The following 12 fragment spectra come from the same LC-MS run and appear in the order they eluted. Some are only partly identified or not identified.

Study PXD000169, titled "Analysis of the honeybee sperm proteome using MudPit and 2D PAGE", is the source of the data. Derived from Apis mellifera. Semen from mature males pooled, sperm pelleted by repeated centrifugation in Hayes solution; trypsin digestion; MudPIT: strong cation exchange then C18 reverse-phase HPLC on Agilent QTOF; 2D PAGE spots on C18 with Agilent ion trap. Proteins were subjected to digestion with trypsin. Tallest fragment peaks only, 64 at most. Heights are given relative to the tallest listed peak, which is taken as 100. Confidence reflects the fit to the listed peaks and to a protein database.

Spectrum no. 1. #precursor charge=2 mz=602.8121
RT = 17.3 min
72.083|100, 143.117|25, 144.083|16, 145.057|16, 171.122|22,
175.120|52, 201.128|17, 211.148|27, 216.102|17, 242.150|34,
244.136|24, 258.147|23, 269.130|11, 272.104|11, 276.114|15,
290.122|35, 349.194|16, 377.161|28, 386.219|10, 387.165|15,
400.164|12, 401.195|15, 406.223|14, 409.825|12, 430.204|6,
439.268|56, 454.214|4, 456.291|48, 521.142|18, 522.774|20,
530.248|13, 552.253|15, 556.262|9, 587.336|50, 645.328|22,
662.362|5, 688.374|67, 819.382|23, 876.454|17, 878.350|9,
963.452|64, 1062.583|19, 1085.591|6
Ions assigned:
m/z 72.083: immonium V
m/z 175.120: y1
m/z 211.148: internal PL
m/z 242.150: b3
m/z 258.147: internal AVS
m/z 272.104: internal GMT-H2O
m/z 290.122: internal GMT
m/z 401.195: y7-H2O++
m/z 430.204: y8-NH3++
m/z 439.268: y4-NH3
m/z 456.291: y4
m/z 522.774: y10-H2O++
m/z 587.336: y5
m/z 688.374: y6
m/z 876.454: y8
m/z 963.452: y9
m/z 1062.583: y10
Proposed peptides:
1. AAVSGMTMPLAR (prob. 99%)
Molecular formula: C50H89N15O15S2; Bond coverage: 7 of 11; Protein match: 3-hydroxyacyl-CoA dehydrogenase type-2 (LOC726590, A0A7M7SSB1); Location: 167-178

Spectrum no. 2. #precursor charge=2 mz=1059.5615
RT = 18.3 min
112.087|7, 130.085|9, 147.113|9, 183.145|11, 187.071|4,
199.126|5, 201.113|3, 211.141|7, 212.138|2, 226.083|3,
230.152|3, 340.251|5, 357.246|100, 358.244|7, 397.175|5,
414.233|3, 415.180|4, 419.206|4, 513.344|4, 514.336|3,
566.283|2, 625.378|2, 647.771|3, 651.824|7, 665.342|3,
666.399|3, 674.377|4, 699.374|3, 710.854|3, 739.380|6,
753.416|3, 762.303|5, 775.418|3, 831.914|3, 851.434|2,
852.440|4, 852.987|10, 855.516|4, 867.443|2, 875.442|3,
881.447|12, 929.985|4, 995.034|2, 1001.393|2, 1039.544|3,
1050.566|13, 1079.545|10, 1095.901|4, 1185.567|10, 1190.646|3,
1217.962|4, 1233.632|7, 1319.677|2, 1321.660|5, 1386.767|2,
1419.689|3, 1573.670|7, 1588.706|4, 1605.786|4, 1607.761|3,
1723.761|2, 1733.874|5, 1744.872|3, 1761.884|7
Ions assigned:
m/z 112.087: immonium R-NH3
m/z 130.085: y1-NH3
m/z 147.113: y1
m/z 183.145: internal PL-CO
m/z 187.071: internal GE
m/z 211.141: internal PL
m/z 357.246: y3
m/z 358.244: y3 isotope
m/z 397.175: b3-H2O
m/z 415.180: b3
m/z 513.344: y5
m/z 625.378: y13++
m/z 651.824: b12-H2O++
m/z 831.914: b16++
m/z 851.434: b7-H2O
m/z 852.440: y17++
m/z 855.516: y9
m/z 881.447: b17++
m/z 929.985: b18++
m/z 995.034: y19++
m/z 1039.544: y11
m/z 1050.566: prec-H2O++
m/z 1079.545: b9
m/z 1419.689: b13
m/z 1588.706: b15-NH3
m/z 1605.786: b15
m/z 1733.874: a17
m/z 1744.872: b17-NH3
m/z 1761.884: b17
Proposed peptides:
1. EERPPPYPLPSGVGEGVPIK (prob. 99%)
Molecular formula: C97H152N24O29; Bond coverage: 11 of 19; Protein match: Uncharacterized protein LOC726347 (LOC726347, A0A7M7MY95); Location: 248-267

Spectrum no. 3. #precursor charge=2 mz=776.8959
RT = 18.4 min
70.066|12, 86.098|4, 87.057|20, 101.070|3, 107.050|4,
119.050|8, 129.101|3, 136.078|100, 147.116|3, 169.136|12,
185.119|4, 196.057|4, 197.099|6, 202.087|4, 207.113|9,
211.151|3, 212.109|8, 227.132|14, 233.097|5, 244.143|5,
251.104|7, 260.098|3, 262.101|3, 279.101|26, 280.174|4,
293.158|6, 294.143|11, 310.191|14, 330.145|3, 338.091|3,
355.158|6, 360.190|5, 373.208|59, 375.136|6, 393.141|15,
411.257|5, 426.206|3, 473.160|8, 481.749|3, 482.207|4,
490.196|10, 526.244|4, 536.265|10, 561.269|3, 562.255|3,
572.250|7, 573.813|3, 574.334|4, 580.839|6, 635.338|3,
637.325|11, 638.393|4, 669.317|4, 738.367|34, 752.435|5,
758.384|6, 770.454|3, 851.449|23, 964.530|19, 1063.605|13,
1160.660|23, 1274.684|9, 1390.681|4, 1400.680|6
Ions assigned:
m/z 70.066: immonium P
m/z 86.098: immonium L/I
m/z 87.057: immonium N
m/z 129.101: y1-H2O
m/z 136.078: immonium Y
m/z 147.116: y1
m/z 251.104: a2
m/z 279.101: b2
m/z 373.208: y3
m/z 375.136: b3-H2O
m/z 393.141: b3
m/z 473.160: b4-NH3
m/z 490.196: b4
m/z 536.265: y4
m/z 572.250: b5-NH3
m/z 580.839: y10++
m/z 637.325: y5
m/z 738.367: y6
m/z 851.449: y7
m/z 964.530: y8
m/z 1063.605: y9
m/z 1160.660: y10
m/z 1274.684: y11
Proposed peptides:
1. YDNPVLLTTYPEK (prob. 99%)
Molecular formula: C72H109N15O23; Bond coverage: 10 of 12; Protein match: 33 kDa inner dynein arm light chain, axonemal (551085, A0A7M7R977); Location: 19-31

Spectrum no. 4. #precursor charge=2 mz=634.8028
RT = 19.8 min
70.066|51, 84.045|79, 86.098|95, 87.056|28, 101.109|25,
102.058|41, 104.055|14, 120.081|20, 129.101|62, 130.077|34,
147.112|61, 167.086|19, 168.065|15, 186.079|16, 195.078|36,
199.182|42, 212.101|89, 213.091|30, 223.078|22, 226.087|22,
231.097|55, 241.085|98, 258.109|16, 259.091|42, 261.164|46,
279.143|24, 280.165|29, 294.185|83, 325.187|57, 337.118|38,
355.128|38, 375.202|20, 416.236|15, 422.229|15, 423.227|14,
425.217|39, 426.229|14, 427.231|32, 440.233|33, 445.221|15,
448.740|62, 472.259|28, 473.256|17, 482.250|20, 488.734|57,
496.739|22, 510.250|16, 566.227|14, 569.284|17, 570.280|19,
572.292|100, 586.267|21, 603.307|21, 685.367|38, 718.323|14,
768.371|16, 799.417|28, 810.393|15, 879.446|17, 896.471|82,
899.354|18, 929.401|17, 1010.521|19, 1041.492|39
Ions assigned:
m/z 70.066: immonium P
m/z 84.045: immonium E-H2O
m/z 86.098: immonium L/I
m/z 87.056: immonium N
m/z 101.109: immonium K
m/z 102.058: a1
m/z 104.055: immonium M
m/z 120.081: immonium F
m/z 129.101: y1-H2O
m/z 147.112: y1
m/z 212.101: internal NP
m/z 231.097: a2
m/z 241.085: b2-H2O
m/z 259.091: b2
m/z 261.164: internal LF
m/z 294.185: y2
m/z 325.187: internal PNL
m/z 355.128: b3-H2O
m/z 375.202: internal NLF
m/z 425.217: y3
m/z 440.233: y7-NH3++
m/z 448.740: y7++
m/z 472.259: internal PNLF
m/z 473.256: internal PNLF isotope
m/z 566.227: b5-H2O
m/z 570.280: y9++
m/z 572.292: y4
m/z 685.367: y5
m/z 799.417: y6
m/z 879.446: y7-NH3
m/z 896.471: y7
m/z 1010.521: y8
Proposed peptides:
1. EENPNLFMFK (prob. 99%)
Molecular formula: C58H85N13O17S; Bond coverage: 9 of 9; Protein match: Pollen-specific leucine-rich repeat extensin-like protein 2 (LOC113218516, A0A7M7MW66); Location: 181-190

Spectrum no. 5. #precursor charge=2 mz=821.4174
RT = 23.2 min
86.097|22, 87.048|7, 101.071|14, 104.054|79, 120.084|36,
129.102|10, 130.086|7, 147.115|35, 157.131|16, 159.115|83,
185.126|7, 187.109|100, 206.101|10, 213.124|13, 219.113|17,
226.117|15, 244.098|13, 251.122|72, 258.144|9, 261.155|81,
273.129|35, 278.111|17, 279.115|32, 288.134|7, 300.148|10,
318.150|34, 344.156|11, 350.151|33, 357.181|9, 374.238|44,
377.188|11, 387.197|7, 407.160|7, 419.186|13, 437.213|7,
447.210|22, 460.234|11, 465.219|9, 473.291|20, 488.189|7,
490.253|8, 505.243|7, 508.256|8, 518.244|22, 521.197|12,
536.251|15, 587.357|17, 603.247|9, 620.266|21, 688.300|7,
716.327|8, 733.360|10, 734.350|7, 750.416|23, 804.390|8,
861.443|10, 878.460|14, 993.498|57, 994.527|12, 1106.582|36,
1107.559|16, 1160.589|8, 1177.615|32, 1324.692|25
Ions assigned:
m/z 86.097: immonium L/I
m/z 101.071: immonium Q
m/z 104.054: immonium M
m/z 120.084: immonium F
m/z 129.102: y1-H2O
m/z 130.086: y1-NH3
m/z 147.115: y1
m/z 157.131: internal AI-CO
m/z 159.115: a2
m/z 185.126: internal AI
m/z 187.109: b2
m/z 219.113: internal FA
m/z 251.122: internal MF-CO
m/z 261.155: y2
m/z 278.111: internal YN
m/z 279.115: internal MF
m/z 318.150: b3
m/z 350.151: internal MFA
m/z 357.181: internal IDQ
m/z 374.238: y3
m/z 407.160: internal DQY
m/z 447.210: b4-H2O
m/z 465.219: b4
m/z 505.243: internal QYNV
m/z 508.256: a5
m/z 518.244: b5-H2O
m/z 521.197: internal DQYN
m/z 536.251: b5
m/z 587.357: y5
m/z 750.416: y6
m/z 861.443: y7-NH3
m/z 878.460: y7
m/z 993.498: y8
m/z 1106.582: y9
m/z 1160.589: y10-NH3
m/z 1177.615: y10
m/z 1324.692: y11
Proposed peptides:
1. SVMFAIDQYNVINK (prob. 99%)
Molecular formula: C74H116N18O22S; Bond coverage: 11 of 13; Protein match: Uncharacterized protein LOC102655422 (LOC102655422, A0A7M7SS01); Location: 111-124

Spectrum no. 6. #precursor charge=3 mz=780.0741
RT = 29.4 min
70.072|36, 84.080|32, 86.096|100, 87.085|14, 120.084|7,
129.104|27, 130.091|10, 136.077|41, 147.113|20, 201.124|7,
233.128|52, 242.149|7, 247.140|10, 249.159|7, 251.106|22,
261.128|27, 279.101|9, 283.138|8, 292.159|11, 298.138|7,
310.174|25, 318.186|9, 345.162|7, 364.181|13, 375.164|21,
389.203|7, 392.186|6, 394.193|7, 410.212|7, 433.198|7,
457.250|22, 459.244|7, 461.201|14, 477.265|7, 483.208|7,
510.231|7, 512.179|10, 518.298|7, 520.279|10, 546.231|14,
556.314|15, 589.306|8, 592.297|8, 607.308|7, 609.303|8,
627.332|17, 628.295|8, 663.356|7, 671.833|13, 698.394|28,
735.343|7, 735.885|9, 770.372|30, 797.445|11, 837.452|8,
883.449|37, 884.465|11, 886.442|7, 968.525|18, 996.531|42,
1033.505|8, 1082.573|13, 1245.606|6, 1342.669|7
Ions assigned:
m/z 84.080: immonium K-NH3
m/z 86.096: immonium L/I
m/z 129.104: y1-H2O
m/z 130.091: y1-NH3
m/z 136.077: immonium Y
m/z 147.113: y1
m/z 201.124: internal LS
m/z 242.149: internal VAA
m/z 247.140: internal VF
m/z 251.106: internal SY
m/z 279.101: internal YD
m/z 292.159: b2
m/z 310.174: y2
m/z 364.181: internal LSY
m/z 375.164: internal PYN
m/z 392.186: internal YDL
m/z 410.212: internal VFY
m/z 457.250: y3
m/z 477.265: internal LSYL
m/z 520.279: b4
m/z 546.231: internal PYNGN
m/z 556.314: y4
m/z 589.306: b5-H2O
m/z 607.308: b5
m/z 627.332: y5
m/z 663.356: y12-NH3++
m/z 671.833: y12++
m/z 698.394: y6
m/z 770.372: b6
m/z 797.445: y7
m/z 883.449: b7
m/z 884.465: b7 isotope
m/z 968.525: y9
m/z 996.531: b8
m/z 1082.573: y10
m/z 1245.606: y11
m/z 1342.669: y12
Proposed peptides:
1. KYDLSYLIPYNGNVAAVFYK (prob. 99%)
Molecular formula: C113H164N24O30; Bond coverage: 16 of 19; Protein match: Multiple inositol polyphosphate phosphatase 1 (100578307, A0A7M7G9X0); Location: 377-396

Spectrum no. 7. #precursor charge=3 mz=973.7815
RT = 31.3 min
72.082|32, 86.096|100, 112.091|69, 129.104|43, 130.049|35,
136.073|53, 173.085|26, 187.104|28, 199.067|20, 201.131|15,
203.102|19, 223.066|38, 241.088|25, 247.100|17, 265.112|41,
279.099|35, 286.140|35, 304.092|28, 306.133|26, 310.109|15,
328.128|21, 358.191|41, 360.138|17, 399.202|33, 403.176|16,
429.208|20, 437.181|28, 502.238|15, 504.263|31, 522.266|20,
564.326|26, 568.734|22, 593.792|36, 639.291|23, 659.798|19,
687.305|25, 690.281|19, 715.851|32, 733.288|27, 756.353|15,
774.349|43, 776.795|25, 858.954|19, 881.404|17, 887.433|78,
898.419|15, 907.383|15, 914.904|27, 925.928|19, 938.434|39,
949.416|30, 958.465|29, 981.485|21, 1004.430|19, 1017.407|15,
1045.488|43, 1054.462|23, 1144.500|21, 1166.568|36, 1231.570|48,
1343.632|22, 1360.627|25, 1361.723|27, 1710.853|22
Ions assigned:
m/z 72.082: immonium V
m/z 86.096: immonium L/I
m/z 136.073: immonium Y
m/z 286.140: b2
m/z 360.138: internal TEE
m/z 403.176: internal ESVS
m/z 687.305: y5
m/z 715.851: b12++
m/z 756.353: y6-H2O
m/z 774.349: y6
m/z 881.404: b7
m/z 887.433: y7
m/z 938.434: b8
m/z 958.465: y8
m/z 1045.488: y9
m/z 1166.568: b10
m/z 1231.570: y11
m/z 1343.632: y12-NH3
m/z 1360.627: y12
Proposed peptides:
1. ERYGDFLGDIYTEESVSALSSFYDR (prob. 99%)
Molecular formula: C130H187N31O46; Bond coverage: 12 of 24

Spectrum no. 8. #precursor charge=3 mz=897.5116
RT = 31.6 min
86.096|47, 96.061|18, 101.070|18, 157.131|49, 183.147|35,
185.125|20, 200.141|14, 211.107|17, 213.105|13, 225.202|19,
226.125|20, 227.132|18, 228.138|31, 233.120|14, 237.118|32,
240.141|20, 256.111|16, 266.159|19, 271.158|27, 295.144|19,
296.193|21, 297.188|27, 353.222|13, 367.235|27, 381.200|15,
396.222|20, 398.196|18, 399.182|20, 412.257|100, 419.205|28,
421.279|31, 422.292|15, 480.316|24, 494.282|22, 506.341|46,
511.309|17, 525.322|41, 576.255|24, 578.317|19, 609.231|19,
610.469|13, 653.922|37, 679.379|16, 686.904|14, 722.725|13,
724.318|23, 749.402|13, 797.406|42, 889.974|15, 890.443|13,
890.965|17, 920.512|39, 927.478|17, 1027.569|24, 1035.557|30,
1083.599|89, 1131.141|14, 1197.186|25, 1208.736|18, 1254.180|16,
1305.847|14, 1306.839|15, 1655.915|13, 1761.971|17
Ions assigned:
m/z 86.096: immonium L/I
m/z 101.070: immonium Q
m/z 157.131: a2
m/z 185.125: b2
m/z 228.138: internal AVG
m/z 412.257: b4
m/z 525.322: b5
m/z 920.512: y18++
m/z 1083.599: y21++
m/z 1131.141: y22-H2O++
m/z 1197.186: y23++
m/z 1655.915: y16
Proposed peptides:
1. AIINLPQTAILAVGSGREELNAALQK (prob. 60%)

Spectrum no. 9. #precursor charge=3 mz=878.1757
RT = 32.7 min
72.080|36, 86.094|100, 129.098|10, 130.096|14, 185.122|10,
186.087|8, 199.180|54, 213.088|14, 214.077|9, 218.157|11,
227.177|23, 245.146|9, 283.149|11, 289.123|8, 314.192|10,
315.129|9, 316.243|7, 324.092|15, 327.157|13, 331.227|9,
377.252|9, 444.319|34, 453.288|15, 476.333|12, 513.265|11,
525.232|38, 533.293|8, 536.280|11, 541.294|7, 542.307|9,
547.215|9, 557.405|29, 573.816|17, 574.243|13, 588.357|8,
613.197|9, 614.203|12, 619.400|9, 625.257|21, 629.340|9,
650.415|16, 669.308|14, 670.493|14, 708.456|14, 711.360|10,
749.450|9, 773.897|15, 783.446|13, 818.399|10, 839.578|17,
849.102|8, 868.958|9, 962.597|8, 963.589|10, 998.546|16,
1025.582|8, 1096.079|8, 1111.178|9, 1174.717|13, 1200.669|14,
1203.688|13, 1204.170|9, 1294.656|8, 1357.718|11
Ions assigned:
m/z 72.080: immonium V
m/z 86.094: immonium L/I
m/z 199.180: a2
m/z 218.157: y2
m/z 227.177: b2
m/z 315.129: internal NAE
m/z 331.227: y3
m/z 444.319: y4
m/z 541.294: b5
m/z 557.405: y5
m/z 670.493: y6
m/z 749.450: b7-NH3
m/z 962.597: b9
m/z 1111.178: y20++
m/z 1174.717: b11
m/z 1203.688: y22++
m/z 1357.718: y12
Proposed peptides:
1. LINAEKPPVVLTDDETNILLILAK (prob. 90%)
Molecular formula: C120H206N28O37; Bond coverage: 11 of 23; Protein match: Uncharacterized protein LOC551661 (LOC551661, A0A7M7R7T4); Location: 501-524

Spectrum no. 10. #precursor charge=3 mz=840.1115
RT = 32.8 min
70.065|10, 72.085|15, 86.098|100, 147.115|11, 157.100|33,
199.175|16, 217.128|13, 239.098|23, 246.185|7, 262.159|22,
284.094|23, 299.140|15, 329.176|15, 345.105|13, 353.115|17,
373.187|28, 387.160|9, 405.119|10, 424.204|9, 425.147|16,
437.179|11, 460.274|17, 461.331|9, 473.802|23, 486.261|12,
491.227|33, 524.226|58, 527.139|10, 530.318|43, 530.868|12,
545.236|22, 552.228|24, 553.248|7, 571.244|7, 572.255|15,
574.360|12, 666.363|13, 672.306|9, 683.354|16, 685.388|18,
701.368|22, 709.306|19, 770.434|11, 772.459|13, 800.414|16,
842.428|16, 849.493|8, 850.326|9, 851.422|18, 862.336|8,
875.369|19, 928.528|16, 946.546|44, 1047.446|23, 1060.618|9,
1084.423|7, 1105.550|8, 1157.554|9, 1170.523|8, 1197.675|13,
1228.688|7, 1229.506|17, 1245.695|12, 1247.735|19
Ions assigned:
m/z 70.065: immonium P
m/z 86.098: immonium L/I
m/z 147.115: y1
m/z 246.185: y2
m/z 284.094: b3-NH3
m/z 345.105: internal NDD
m/z 373.187: internal PFQ
m/z 491.227: internal FQNT
m/z 524.226: b10++
m/z 530.318: y9++
m/z 572.255: b11-NH3++
m/z 574.360: y5
m/z 672.306: b13-NH3++
m/z 685.388: y6-NH3
m/z 701.368: internal PFQNTI
m/z 849.493: y7
m/z 928.528: y8-H2O
m/z 946.546: y8
m/z 1047.446: b10
m/z 1228.688: y11-NH3
Proposed peptides:
1. ANDDKVTMGDILSVLPFQNTIVK (prob. 90%)
Molecular formula: C111H184N28O36S; Bond coverage: 7 of 22; Protein match: 5'-nucleotidase (410539, A0A7M7TF36); Location: 407-429

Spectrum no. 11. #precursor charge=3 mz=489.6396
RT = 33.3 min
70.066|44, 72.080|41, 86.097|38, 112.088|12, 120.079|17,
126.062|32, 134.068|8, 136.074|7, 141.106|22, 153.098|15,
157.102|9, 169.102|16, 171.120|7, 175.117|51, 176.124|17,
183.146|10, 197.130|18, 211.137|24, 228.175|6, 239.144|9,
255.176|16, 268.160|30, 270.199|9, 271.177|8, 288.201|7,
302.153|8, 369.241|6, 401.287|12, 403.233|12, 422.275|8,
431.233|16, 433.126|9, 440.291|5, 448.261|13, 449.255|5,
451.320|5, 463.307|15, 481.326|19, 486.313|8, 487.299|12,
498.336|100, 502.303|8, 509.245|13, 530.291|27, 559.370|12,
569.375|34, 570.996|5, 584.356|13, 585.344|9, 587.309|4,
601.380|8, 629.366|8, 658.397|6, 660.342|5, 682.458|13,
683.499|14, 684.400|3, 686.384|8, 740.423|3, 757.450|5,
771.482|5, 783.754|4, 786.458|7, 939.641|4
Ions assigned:
m/z 70.066: immonium P
m/z 72.080: immonium V
m/z 86.097: immonium L/I
m/z 112.088: immonium R-NH3
m/z 136.074: immonium Y
m/z 175.117: y1
m/z 176.124: y1 isotope
m/z 197.130: b2
m/z 268.160: internal PLG
m/z 271.177: y2-NH3
m/z 288.201: y2
m/z 401.287: y3
m/z 431.233: internal PLGY
m/z 498.336: y4
m/z 502.303: a5
m/z 530.291: b5
m/z 569.375: y5
m/z 587.309: internal PLGYVG
m/z 629.366: b6
m/z 658.397: a7
m/z 682.458: y6
m/z 686.384: b7
Proposed peptides:
1. VPLGYVGVLAPLLR (prob. 99%)
Molecular formula: C71H119N17O16; Bond coverage: 10 of 13; Protein match: Amine oxidase (LOC725007, A0A7M7IS24); Location: 203-216

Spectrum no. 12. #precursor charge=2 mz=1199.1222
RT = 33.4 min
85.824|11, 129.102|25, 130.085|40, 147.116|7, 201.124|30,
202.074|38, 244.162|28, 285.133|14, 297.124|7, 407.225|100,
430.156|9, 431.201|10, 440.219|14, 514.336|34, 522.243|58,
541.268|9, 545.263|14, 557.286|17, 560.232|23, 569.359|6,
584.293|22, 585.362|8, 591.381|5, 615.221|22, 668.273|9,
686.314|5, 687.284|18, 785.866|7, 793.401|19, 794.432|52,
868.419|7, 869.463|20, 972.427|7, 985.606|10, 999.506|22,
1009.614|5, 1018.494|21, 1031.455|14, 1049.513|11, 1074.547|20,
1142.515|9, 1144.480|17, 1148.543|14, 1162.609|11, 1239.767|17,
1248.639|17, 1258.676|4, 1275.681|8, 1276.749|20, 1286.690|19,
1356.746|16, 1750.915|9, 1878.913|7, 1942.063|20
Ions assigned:
m/z 129.102: y1-H2O
m/z 130.085: y1-NH3
m/z 201.124: b2
m/z 244.162: y2
m/z 407.225: y3
m/z 522.243: y4
m/z 686.314: b9-H2O
m/z 793.401: y7
m/z 1018.494: y20-NH3++
m/z 1049.513: y9
m/z 1162.609: y10
m/z 1275.681: y11
m/z 1750.915: y16
Proposed peptides:
1. SISGGTGSGFASLLLQQLSADYPK (prob. 90%)
Molecular formula: C106H169N27O36; Bond coverage: 9 of 23; Protein match: Tubulin alpha chain (410614, A0A7M7R4V4); Location: 141-164